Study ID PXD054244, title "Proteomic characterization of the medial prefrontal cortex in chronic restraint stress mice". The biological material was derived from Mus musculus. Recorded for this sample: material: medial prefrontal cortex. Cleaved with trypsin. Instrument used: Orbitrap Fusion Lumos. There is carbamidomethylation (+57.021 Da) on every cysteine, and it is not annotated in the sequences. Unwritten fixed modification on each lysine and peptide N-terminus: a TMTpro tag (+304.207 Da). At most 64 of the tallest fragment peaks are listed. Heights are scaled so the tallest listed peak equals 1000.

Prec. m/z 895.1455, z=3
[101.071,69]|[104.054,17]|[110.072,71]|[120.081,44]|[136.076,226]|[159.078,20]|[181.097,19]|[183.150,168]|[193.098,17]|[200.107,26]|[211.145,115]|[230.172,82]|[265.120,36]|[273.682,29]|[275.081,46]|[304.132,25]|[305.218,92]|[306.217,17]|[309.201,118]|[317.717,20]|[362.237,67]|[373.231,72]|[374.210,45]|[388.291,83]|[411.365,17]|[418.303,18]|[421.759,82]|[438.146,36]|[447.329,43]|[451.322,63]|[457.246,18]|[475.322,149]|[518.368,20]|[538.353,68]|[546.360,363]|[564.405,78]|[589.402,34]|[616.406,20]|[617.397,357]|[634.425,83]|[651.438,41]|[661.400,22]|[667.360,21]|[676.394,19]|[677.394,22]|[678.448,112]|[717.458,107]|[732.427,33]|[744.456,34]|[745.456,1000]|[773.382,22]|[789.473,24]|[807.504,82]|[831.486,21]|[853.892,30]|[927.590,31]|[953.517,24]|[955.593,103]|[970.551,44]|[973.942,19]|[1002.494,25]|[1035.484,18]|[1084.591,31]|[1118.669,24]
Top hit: GIAAQPLYTGYCNYENKI (confidence 0.99)
PTMs: only the fixed ones | Precursor error: +6.5 ppm | Matched intensity: 71% | Bond coverage: 11 of 17 | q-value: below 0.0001 | Protein: Beta-hexosaminidase subunit beta (Hexb, P20060) | Residues: 519-536 | Species: Mus musculus
Fragment matches: y2 564.405; y3 678.448; y5 970.551; y6 1084.591; b1 362.237; b2 475.322; b3 546.360; b4 617.397; b5 745.456; b7 955.593; b8 1118.669; y4-H2O 789.473; y5-NH3 953.517; a2 447.329; a3 518.368; a4 589.402; a5 717.458; int. TG 159.078; int. PL-CO 183.150; int. PL 211.145; int. YT 265.120; int. CN 275.081; int. PLY 374.210; int. YCN 438.146; int. ENK 676.394; Imm-Q 101.071; Imm-Y 136.076; tag ion 305.218